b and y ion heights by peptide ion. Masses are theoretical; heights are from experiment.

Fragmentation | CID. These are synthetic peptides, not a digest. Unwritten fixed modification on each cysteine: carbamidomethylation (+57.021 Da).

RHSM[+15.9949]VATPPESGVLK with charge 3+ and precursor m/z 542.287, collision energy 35
x=413.737 y=100 [y8^2+]
x=400.198 y=56 [b7^2+]
x=826.467 y=47 [y8]
x=349.674 y=36 [b6^2+]
x=799.388 y=32 [b7]
x=729.414 y=30 [y7]
x=314.155 y=21 [b5^2+]
x=464.261 y=20 [y9^2+]
x=698.340 y=18 [b6]
x=927.515 y=17 [y9]
x=528.235 y=9 [b4]
x=627.303 y=7 [b5]
x=448.724 y=4 [b8^2+]
x=503.319 y=4 [y5]
x=739.875 y=4 [b14^2+]
x=499.779 y=3 [y10^2+]
x=294.167 y=2 [b2]
x=683.333 y=2 [b13^2+]
x=359.265 y=2 [y3]
x=497.250 y=2 [b9^2+]
x=416.287 y=2 [y4]
x=632.361 y=2 [y6]
x=365.211 y=1 [y7^2+]
x=260.197 y=1 [y2]
x=633.798 y=1 [b12^2+]
x=998.552 y=1 [y10]
x=381.199 y=1 [b3]
x=561.772 y=1 [b10^2+]
x=666.347 y=1 [y13^2+]
x=622.831 y=1 [y12^2+]
x=896.441 y=1 [b8]
x=605.288 y=1 [b11^2+]
x=252.163 y=1 [y5^2+]
x=734.877 y=1 [y14^2+]
x=191.103 y=1 [b3^2+]
x=1097.620 y=1 [y11]
x=180.136 y=1 [y3^2+]
x=208.647 y=1 [y4^2+]
x=549.314 y=1 [y11^2+]
x=1209.568 y=1 [b11]
x=993.493 y=1 [b9]
x=1122.536 y=1 [b10]

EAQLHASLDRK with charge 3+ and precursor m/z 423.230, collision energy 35
x=470.272 y=100 [y8^2+]
x=413.730 y=58 [y7^2+]
x=152.111 y=41 [y2^2+]
x=534.301 y=37 [y9^2+]
x=345.201 y=26 [y6^2+]
x=561.289 y=21 [b10^2+]
x=531.325 y=10 [y4]
x=309.682 y=10 [y5^2+]
x=303.214 y=9 [y2]
x=483.238 y=9 [b9^2+]
x=147.113 y=8 [y1]
x=266.166 y=7 [y4^2+]
x=329.146 y=7 [b3]
x=618.357 y=5 [y5]
x=569.820 y=3 [y10^2+]
x=201.087 y=3 [b2]
x=689.394 y=3 [y6]
x=209.624 y=2 [y3^2+]
x=369.182 y=2 [b7^2+]
x=290.148 y=2 [b5^2+]
x=325.666 y=1 [b6^2+]
x=425.725 y=1 [b8^2+]
x=442.230 y=1 [b4]
x=579.289 y=1 [b5]
x=965.469 y=1 [b9]
x=650.326 y=1 [b6]
x=737.358 y=1 [b7]
x=850.442 y=1 [b8]

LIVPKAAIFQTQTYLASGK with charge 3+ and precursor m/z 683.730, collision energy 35
x=912.007 y=100 [y17^2+]
x=862.473 y=95 [y16^2+]
x=739.398 y=29 [y7]
x=968.505 y=28 [y9]
x=968.549 y=28 [y18^2+]
x=638.351 y=25 [y6]
x=227.175 y=22 [b2]
x=867.457 y=22 [y8]
x=706.419 y=22 [b13^2+]
x=591.866 y=21 [b11^2+]
x=326.244 y=19 [b3]
x=541.342 y=17 [b10^2+]
x=806.550 y=17 [b8]
x=655.895 y=14 [b12^2+]
x=484.756 y=12 [y9^2+]
x=291.166 y=12 [y3]
x=475.287 y=11 [y5]
x=622.320 y=10 [y11^2+]
x=622.429 y=10 [b6]
x=362.203 y=10 [y4]
x=548.785 y=9 [y10^2+]
x=953.618 y=9 [b9]
x=1081.677 y=8 [b10]
x=952.038 y=6 [b18^2+]
x=787.951 y=5 [b14^2+]
x=1096.563 y=5 [y10]
x=477.313 y=4 [b9^2+]
x=434.232 y=4 [y8^2+]
x=693.466 y=3 [b7]
x=1182.724 y=2 [b11]
x=204.134 y=2 [y2]
x=276.199 y=2 [b5^2+]
x=714.380 y=2 [y13^2+]
x=423.297 y=1 [b4]
x=1243.632 y=1 [y11]
x=370.203 y=1 [y7^2+]
x=403.779 y=1 [b8^2+]
x=347.237 y=1 [b7^2+]
x=1310.783 y=1 [b12]
x=238.147 y=1 [y5^2+]
x=1498.790 y=1 [y14]
x=1356.716 y=1 [y12]

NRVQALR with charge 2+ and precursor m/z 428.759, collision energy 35
x=175.119 y=100 [y1]
x=682.399 y=99 [b6]
x=586.367 y=77 [y5]
x=569.315 y=52 [b5]
x=293.687 y=38 [y5^2+]
x=271.151 y=36 [b2]
x=487.299 y=34 [y4]
x=359.240 y=22 [y3]
x=498.278 y=20 [b4]
x=371.738 y=16 [y6^2+]
x=288.203 y=11 [y2]
x=370.220 y=6 [b3]
x=285.161 y=5 [b5^2+]
x=244.153 y=4 [y4^2+]
x=742.468 y=1 [y6]

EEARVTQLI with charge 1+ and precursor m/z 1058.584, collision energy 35
x=800.499 y=100 [y7]
x=927.489 y=15 [b8]
x=929.541 y=15 [y8]
x=814.405 y=4 [b7]
x=486.231 y=4 [b4]
x=686.347 y=1 [b6]
x=729.462 y=1 [y6]
x=585.299 y=1 [b5]
x=573.361 y=1 [y5]
x=373.245 y=1 [y3]
x=330.130 y=1 [b3]
x=474.292 y=1 [y4]